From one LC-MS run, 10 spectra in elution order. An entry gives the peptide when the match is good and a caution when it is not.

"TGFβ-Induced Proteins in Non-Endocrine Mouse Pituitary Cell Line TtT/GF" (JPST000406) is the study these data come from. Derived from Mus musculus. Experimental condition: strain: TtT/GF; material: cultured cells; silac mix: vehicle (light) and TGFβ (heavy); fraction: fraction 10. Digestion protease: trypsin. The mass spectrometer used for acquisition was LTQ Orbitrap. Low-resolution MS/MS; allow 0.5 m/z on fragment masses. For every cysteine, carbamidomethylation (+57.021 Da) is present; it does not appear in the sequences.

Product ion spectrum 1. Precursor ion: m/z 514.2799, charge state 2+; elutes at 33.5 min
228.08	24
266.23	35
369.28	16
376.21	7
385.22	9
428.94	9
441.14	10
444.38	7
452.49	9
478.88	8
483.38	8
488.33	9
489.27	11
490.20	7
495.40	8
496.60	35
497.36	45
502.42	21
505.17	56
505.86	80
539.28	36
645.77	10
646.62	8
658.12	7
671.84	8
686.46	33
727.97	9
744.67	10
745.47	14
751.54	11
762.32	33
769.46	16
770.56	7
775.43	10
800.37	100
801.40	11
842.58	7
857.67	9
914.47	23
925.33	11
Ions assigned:
m/z 800.37: y7
m/z 505.17: prec-H2O++
m/z 539.28: y5
m/z 266.23: y2
m/z 686.46: y6
m/z 762.32: b7
m/z 228.08: b2
m/z 914.47: y8
m/z 801.40: y7 isotope
m/z 489.27: b4
Peptide: INNFSADIK[Label:13C(6)] (confidence 99%)
Bonds covered: 5 of 8

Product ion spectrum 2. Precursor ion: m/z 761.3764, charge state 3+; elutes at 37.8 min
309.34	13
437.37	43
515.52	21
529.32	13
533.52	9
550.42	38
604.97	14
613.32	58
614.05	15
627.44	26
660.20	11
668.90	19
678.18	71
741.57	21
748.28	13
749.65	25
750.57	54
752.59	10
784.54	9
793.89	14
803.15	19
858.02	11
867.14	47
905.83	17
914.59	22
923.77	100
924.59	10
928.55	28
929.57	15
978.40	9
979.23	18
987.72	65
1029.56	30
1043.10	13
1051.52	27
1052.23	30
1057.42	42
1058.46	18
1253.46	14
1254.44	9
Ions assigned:
m/z 923.77: b16++
m/z 678.18: y11++ or b12++
m/z 987.72: b17++
m/z 613.32: y10++
m/z 750.57: b13-H2O++
m/z 867.14: b15++
m/z 437.37: y3
m/z 1057.42: b9
m/z 550.42: y4
m/z 1029.56: y8
m/z 928.55: y7 or b8
m/z 1051.52: b18++
m/z 627.44: b11++
m/z 914.59: b16-H2O++
m/z 515.52: y8++ or b4
m/z 803.15: b14++
m/z 668.90: b12-H2O++ or y11-H2O++
m/z 1058.46: b9 isotope
m/z 793.89: b14-H2O++
m/z 1253.46: b11
m/z 309.34: y2
m/z 529.32: b9++
m/z 858.02: b15-H2O++
m/z 1254.44: b11 isotope
Peptide: VYHDPSTQEPVTYSQLQQR[Label:13C(6)] (confidence 99%)
Bonds covered: 7 of 18

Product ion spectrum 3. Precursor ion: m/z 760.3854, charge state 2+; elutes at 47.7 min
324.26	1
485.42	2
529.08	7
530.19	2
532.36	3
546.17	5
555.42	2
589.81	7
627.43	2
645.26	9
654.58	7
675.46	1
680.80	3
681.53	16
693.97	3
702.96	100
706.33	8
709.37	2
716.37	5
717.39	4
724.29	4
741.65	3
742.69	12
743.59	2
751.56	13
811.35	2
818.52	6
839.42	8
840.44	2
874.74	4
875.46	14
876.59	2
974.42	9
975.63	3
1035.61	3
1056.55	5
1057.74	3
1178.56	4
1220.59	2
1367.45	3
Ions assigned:
m/z 702.96: y13++
m/z 681.53: y6
m/z 875.46: y8
m/z 751.56: prec-H2O++
m/z 645.26: b6
m/z 974.42: y9
m/z 839.42: b8
m/z 589.81: y11++
m/z 654.58: y12++
m/z 818.52: y7
m/z 546.17: b5
m/z 1178.56: y11
m/z 693.97: y13-H2O++
m/z 1367.45: b13
m/z 1035.61: b10
m/z 1220.59: b12
m/z 811.35: a8
m/z 876.59: y8 isotope
m/z 840.44: b8 isotope
Peptide: DPEGFVGHPVNAFK[Label:13C(6)] (confidence 99%)
Bonds covered: 10 of 13

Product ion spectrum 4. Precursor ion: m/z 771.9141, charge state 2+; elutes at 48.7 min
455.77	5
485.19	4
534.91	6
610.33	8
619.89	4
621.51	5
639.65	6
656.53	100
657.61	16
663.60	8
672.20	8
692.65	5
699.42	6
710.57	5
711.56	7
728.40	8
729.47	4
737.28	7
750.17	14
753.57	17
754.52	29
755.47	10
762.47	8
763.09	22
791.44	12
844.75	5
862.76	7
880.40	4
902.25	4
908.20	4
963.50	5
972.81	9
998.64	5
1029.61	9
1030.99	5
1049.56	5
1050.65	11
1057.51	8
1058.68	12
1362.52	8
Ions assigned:
m/z 763.09: prec-H2O++
m/z 791.44: y6
m/z 1050.65: y9
m/z 663.60: y5
m/z 963.50: y8
m/z 880.40: b8
Peptide: YSELSTAQQQLIR[Label:13C(6)] (confidence 90%)
Bonds covered: 4 of 12

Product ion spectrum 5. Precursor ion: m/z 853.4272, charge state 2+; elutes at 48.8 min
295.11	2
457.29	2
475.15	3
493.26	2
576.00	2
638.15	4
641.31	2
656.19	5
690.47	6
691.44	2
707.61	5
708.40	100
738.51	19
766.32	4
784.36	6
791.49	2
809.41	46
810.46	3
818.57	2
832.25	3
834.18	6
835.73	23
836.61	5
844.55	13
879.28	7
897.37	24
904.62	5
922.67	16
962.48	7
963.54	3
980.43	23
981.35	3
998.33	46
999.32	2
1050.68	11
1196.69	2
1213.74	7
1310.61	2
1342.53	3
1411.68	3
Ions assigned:
m/z 708.40: y6
m/z 998.33: b8
m/z 809.41: y7
m/z 897.37: b7
m/z 980.43: b8-H2O
m/z 922.67: y8
m/z 844.55: prec-H2O++
m/z 1050.68: y9
m/z 1213.74: y10
m/z 784.36: b6
m/z 690.47: y6-H2O
m/z 656.19: b5
m/z 904.62: y8-H2O
m/z 766.32: b6-H2O
m/z 638.15: b5-H2O
m/z 810.46: y7 isotope
m/z 1342.53: y11
m/z 1411.68: b12
m/z 475.15: b4-H2O
m/z 1310.61: b11
m/z 791.49: y7-H2O
m/z 999.32: b8 isotope
m/z 295.11: y2
Peptide: SYIEYQLTPTNTNR[Label:13C(6)] (confidence 99%)
Bonds covered: 8 of 13

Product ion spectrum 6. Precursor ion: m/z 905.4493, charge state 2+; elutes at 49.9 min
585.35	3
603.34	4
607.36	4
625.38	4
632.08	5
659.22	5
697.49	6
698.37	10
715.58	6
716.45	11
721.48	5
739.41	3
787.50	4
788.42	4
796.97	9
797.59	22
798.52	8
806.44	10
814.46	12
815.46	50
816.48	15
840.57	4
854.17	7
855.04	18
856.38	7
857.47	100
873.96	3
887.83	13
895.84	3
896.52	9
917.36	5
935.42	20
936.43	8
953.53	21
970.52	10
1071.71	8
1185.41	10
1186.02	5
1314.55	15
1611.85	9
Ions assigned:
m/z 857.47: y6
m/z 797.59: y13-H2O++
m/z 953.53: b9
m/z 935.42: b9-H2O
m/z 855.04: y14++
m/z 1314.55: y10
m/z 970.52: y7
m/z 806.44: y13++
m/z 1185.41: y9
m/z 1611.85: y13
m/z 896.52: prec-H2O++
m/z 936.43: b9-H2O isotope
m/z 1071.71: y8
m/z 721.48: b7-H2O
m/z 840.57: b8
m/z 607.36: b6-H2O
m/z 625.38: b6
m/z 739.41: b7
Peptide: TPPSLENTLPQCYQR[Label:13C(6)] (confidence 99%)
Bonds covered: 7 of 14

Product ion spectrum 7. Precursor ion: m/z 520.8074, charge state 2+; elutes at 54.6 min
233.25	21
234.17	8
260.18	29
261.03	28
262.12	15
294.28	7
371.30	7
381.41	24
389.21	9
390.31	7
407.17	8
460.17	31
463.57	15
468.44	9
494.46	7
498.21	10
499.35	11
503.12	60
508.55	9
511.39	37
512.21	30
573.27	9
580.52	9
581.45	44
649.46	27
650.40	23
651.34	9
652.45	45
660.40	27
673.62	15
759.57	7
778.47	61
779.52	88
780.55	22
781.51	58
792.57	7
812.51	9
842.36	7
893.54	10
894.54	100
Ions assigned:
m/z 894.54: b8
m/z 781.51: b7
m/z 652.45: b6
m/z 581.45: b5
m/z 511.39: prec-H2O++
m/z 460.17: y4
m/z 260.18: y2
m/z 660.40: y6
m/z 381.41: b3
m/z 468.44: b4
m/z 389.21: y3
m/z 573.27: y5
m/z 759.57: y7
m/z 371.30: y3-H2O
Peptide: K[Label:13C(6)]FVSLAELQ (confidence 99%)
Bonds covered: 7 of 8

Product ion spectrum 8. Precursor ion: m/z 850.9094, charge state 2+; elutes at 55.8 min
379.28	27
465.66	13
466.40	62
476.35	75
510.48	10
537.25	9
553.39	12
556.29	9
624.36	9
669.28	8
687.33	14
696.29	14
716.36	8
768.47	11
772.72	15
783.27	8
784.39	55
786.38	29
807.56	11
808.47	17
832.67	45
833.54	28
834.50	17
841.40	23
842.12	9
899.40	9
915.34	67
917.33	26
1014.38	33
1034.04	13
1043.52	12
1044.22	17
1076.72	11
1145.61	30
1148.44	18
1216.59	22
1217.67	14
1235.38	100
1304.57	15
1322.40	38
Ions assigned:
m/z 1235.38: b12
m/z 915.34: y8
m/z 466.40: y4
m/z 784.39: y7
m/z 1322.40: b13
m/z 1014.38: y9
m/z 1145.61: y10
m/z 786.38: b8
m/z 379.28: y3
m/z 917.33: b9
m/z 1216.59: y11
m/z 1148.44: b11
m/z 1304.57: b13-H2O
m/z 1217.67: y11 isotope
m/z 687.33: b7
m/z 553.39: y5
m/z 768.47: b8-H2O
m/z 624.36: y6
m/z 556.29: b6
m/z 899.40: b9-H2O
m/z 842.12: prec-H2O++
m/z 716.36: y13++
m/z 669.28: b7-H2O
Peptide: GVLSQAMVMCASSPEK[Label:13C(6)] (confidence 99%)
Bonds covered: 10 of 15

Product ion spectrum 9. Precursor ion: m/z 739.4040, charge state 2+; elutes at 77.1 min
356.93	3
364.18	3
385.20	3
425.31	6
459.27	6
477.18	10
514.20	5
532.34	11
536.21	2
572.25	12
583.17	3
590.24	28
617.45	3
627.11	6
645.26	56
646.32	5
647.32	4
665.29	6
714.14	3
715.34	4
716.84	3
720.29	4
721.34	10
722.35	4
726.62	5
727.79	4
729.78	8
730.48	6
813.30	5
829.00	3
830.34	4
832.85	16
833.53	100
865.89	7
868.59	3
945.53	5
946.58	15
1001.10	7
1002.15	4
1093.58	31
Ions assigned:
m/z 833.53: y8
m/z 645.26: b6
m/z 1093.58: y10
m/z 946.58: y9
m/z 532.34: b5
m/z 665.29: y6
m/z 730.48: prec-H2O++
m/z 514.20: b5-H2O
m/z 813.30: b8
m/z 646.32: b6 isotope
m/z 617.45: a6
m/z 385.20: b4
Peptide: DLGVFIPAPMAQGR[Label:13C(6)] (confidence 65%)

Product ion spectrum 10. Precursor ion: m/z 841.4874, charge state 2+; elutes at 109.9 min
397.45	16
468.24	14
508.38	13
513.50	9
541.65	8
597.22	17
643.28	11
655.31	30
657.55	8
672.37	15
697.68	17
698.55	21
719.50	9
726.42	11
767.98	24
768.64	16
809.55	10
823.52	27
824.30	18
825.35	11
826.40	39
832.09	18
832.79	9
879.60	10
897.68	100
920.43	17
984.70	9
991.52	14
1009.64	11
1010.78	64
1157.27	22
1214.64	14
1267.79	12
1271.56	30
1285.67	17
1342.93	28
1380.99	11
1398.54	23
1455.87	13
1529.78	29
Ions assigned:
m/z 897.68: y8
m/z 1010.78: y9
m/z 826.40: y7
m/z 655.31: b6-NH3
m/z 1271.56: y11
m/z 1529.78: b14
m/z 1398.54: b13
m/z 698.55: y6
m/z 1285.67: b12
m/z 597.22: y5
m/z 397.45: y3
m/z 672.37: b6
m/z 468.24: y4
m/z 1214.64: b11
m/z 1455.87: y13
m/z 508.38: b5-NH3
m/z 1267.79: b12-H2O
m/z 984.70: b9
m/z 832.79: prec-H2O++
m/z 719.50: y13-H2O++
Peptide: ILLANFLAQTEALMK[Label:13C(6)] (confidence 99%)
Bonds covered: 11 of 14